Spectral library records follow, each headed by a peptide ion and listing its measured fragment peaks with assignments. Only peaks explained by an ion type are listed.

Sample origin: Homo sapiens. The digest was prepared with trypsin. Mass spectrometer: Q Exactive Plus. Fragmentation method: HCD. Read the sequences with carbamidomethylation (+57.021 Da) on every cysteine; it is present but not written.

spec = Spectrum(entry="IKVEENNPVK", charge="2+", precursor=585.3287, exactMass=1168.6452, ions=[
    (129.102, 100, "y1-H2O"),
    (928.472, 38, "y8"),
    (147.113, 20, "y1"),
    (829.403, 18, "y7"),
    (528.788, 11, "y9 2+"),
    (130.086, 11, "y1-NH3"),
    (242.186, 10, "b2"),
    (343.234, 10, "y3"),
    (700.364, 6, "y6"),
    (102.055, 5, "immonium E"),
    (341.253, 4, "b3"),
    (827.429, 4, "b7"),
    (571.325, 4, "y5")
])
Confidence: confident

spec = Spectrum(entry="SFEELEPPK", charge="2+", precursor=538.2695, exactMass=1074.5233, ions=[
    (207.112, 100, "a2"),
    (341.218, 98, "y3"),
    (120.081, 27, "immonium F"),
    (129.102, 26, "y1-H2O"),
    (244.165, 21, "y2"),
    (147.113, 20, "y1"),
    (841.431, 19, "y7"),
    (235.109, 17, "b2"),
    (215.139, 16, "internal EL-CO"),
    (243.133, 16, "internal EL"),
    (102.055, 12, "immonium E"),
    (712.387, 11, "y6"),
    (130.086, 10, "y1-NH3"),
    (452.251, 7, "y4-H2O"),
    (323.208, 7, "y3-H2O"),
    (225.123, 7, "internal EL-H2O"),
    (277.118, 5, "internal FE"),
    (249.123, 4, "internal FE-CO"),
    (823.414, 4, "y7-H2O"),
    (226.155, 4, "y2-H2O"),
    (364.152, 4, "b3"),
    (227.103, 4, "internal EP"),
    (259.091, 4, "internal EE"),
    (470.260, 4, "y4")
])
Confidence: confident

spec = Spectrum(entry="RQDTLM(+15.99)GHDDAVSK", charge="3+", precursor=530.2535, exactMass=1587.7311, ions=[
    (110.071, 100, "immonium H"),
    (129.102, 80, "y1-H2O"),
    (593.247, 46, "b10 2+"),
    (147.113, 41, "y1"),
    (130.086, 35, "y1-NH3"),
    (234.144, 34, "y2"),
    (628.769, 30, "b11 2+"),
    (501.240, 29, "b4"),
    (508.917, 23, "parent-CH4SO 3+"),
    (614.324, 20, "b5"),
    (216.135, 15, "y2-H2O"),
    (400.194, 14, "b3"),
    (112.087, 10, "immonium R-NH3"),
    (634.304, 10, "y6"),
    (754.380, 10, "b7-CH4SO"),
    (584.248, 9, "b10-H2O 2+"),
    (828.384, 9, "y8"),
    (818.379, 9, "b7"),
    (761.362, 8, "b6"),
    (586.332, 7, "a5"),
    (535.741, 7, "b9 2+"),
    (404.251, 6, "y4")
])
Confidence: confident

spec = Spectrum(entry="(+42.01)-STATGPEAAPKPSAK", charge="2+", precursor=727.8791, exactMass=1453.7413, ions=[
    (627.381, 100, "y6"),
    (402.234, 88, "y4"),
    (995.548, 87, "y10"),
    (1052.573, 87, "y11"),
    (213.087, 78, "b2-H2O"),
    (284.124, 70, "b3-H2O"),
    (302.134, 69, "b3"),
    (226.155, 47, "internal PK"),
    (498.278, 42, "y10 2+"),
    (769.456, 42, "y8"),
    (129.102, 41, "y1-H2O"),
    (698.421, 41, "y7"),
    (1153.621, 40, "y12"),
    (385.171, 38, "b4-H2O"),
    (442.193, 37, "b5-H2O"),
    (526.790, 30, "y11 2+"),
    (231.097, 30, "b2"),
    (256.129, 27, "internal TGP"),
    (274.139, 25, "a3"),
    (147.113, 24, "y1"),
    (403.181, 22, "b4"),
    (227.101, 21, "internal PE"),
    (577.316, 21, "y12 2+"),
    (298.140, 21, "internal PEA"),
    (173.092, 18, "internal TA"),
    (130.086, 17, "y1-NH3"),
    (155.082, 15, "internal GP"),
    (238.118, 15, "internal TGP-H2O"),
    (898.490, 11, "y9"),
    (369.175, 11, "internal PEAA"),
    (481.275, 10, "internal PKPSA"),
    (384.221, 10, "y4-H2O"),
    (668.289, 9, "b7-H2O")
])
Confidence: confident

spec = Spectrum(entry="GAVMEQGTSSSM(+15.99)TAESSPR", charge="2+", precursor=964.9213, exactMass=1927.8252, ions=[
    (228.134, 100, "b3"),
    (1313.563, 54, "y13"),
    (1249.569, 52, "y13-CH4SO"),
    (446.235, 50, "y4"),
    (272.172, 36, "y2"),
    (1091.493, 35, "y11-CH4SO"),
    (575.277, 32, "y5"),
    (1155.492, 32, "y11"),
    (1441.617, 28, "y14"),
    (1068.459, 26, "y10"),
    (389.147, 26, "internal MEQ"),
    (1256.530, 24, "y12"),
    (747.363, 23, "y7"),
    (1192.536, 23, "y12-CH4SO"),
    (1004.465, 22, "y10-CH4SO"),
    (646.317, 22, "y6"),
    (1377.630, 20, "y14-CH4SO"),
    (359.204, 15, "y3"),
    (1506.634, 14, "b16-CH4SO"),
    (488.215, 13, "b5"),
    (175.119, 11, "y1"),
    (1570.640, 11, "b16"),
    (104.053, 10, "immonium M"),
    (101.071, 9, "a2")
])
Confidence: confident